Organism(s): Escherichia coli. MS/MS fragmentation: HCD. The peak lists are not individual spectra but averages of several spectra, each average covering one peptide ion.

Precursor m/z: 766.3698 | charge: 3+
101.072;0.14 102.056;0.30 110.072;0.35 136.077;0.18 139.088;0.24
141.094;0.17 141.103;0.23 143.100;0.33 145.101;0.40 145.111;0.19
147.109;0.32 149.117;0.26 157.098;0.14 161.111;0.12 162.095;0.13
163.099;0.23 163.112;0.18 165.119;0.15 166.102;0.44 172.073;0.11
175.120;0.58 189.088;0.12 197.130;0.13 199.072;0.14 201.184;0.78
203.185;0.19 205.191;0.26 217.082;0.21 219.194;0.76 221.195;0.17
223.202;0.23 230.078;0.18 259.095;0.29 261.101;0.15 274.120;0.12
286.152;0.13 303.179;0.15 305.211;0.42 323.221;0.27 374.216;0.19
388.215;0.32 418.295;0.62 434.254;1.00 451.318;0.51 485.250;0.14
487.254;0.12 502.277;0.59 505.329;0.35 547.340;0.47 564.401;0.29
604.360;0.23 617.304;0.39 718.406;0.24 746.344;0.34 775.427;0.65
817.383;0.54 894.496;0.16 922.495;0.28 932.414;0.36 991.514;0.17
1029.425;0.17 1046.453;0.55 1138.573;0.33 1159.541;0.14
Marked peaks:
y1: 175.120
y2: 303.179
y3: 374.216
y4: 502.277
y5: 617.304
y6: 746.344
y7: 817.383
y8: 932.414
y9: 1046.453
y10: 1159.541
b1: 434.254
b2: 547.340
b3: 604.360
b4: 718.406
b5: 775.427
b6: 922.495
b8: 1138.573
y2-NH3: 286.152
y4-NH3: 485.250
y9-NH3: 1029.425
b7-H2O: 991.514
a6: 894.496
int GN: 172.073
int SE-CO: 189.088
int SE-H2O: 199.072
int SE: 217.082
int ND: 230.078
Imm-Q: 101.072
Imm-E: 102.056
tag ion: 305.211
Best candidate: [iTRAQ8plex]-EIGNGFSELNDAEDQAQR
Confidence in the match: 0.99
Alternatives: nothing close
Modifications: an iTRAQ 8-plex tag on the N-terminus | Theoretical neutral mass: 2296.0874 Da | Backbone bonds with an ion: 16 of 17 | Stretches of unproven order: S7-E8